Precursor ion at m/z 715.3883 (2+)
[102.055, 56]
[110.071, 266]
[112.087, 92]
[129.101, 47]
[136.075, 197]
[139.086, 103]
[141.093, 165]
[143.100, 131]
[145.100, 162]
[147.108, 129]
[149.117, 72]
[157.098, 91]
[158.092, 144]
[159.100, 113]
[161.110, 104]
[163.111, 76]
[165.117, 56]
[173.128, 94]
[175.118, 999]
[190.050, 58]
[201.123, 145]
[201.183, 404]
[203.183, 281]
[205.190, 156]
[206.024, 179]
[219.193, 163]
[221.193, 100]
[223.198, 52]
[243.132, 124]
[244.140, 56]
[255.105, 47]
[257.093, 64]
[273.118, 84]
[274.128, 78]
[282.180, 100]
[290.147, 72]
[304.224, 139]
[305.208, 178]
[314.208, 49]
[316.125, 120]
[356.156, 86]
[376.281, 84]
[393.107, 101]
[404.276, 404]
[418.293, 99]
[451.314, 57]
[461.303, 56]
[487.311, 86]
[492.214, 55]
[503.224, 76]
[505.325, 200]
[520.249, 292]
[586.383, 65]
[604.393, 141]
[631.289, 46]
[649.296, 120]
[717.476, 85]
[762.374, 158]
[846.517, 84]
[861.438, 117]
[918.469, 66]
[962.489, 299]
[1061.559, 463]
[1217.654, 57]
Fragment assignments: Imm-E (102.055), Imm-R-NH3 (112.087), y1-NH3+ (158.092), y1+ (175.118), y2-NH3+ (273.118), y2+ (290.147), cleaved tag (305.208), internal-TVI (314.208), a1+ (376.281), b1+ (404.276), b2-H2O+ (487.311), b2+ (505.325), y4-CH4SO+ (520.249), b3-H2O+ (586.383), b3+ (604.393), b4+ (717.476), y6-CH4SO+ (762.374), b5+ (846.517), y7-CH4SO+ (861.438), y8-CH4SO+ (962.489)
Sequence: (itraq8)-VTVIEFM(ox)DR
How sure: very high
Competing matches: none in contention
Mods: an iTRAQ 8-plex tag on the N-terminus and oxidation on M7
Elemental formula: C56[13C]7H104N15[15N]O19S
Calculated monoisotopic mass: 1428.7590 Da
Explained intensity: 41%
Bond coverage: 7 of 8
Source protein: Dihydrolipoyl dehydrogenase (DLDH, B7FVM3)
Protein positions: 233-241
Neutral mass: 1428.762 Da
Residues whose order the peaks leave open: F6-M7

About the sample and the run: The sample comes from Phaeodactylum tricornutum. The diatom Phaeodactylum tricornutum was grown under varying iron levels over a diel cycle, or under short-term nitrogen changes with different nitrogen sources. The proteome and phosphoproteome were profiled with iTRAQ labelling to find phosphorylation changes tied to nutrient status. Cleaved with trypsin. The spectra were recorded on LTQ Orbitrap Velos.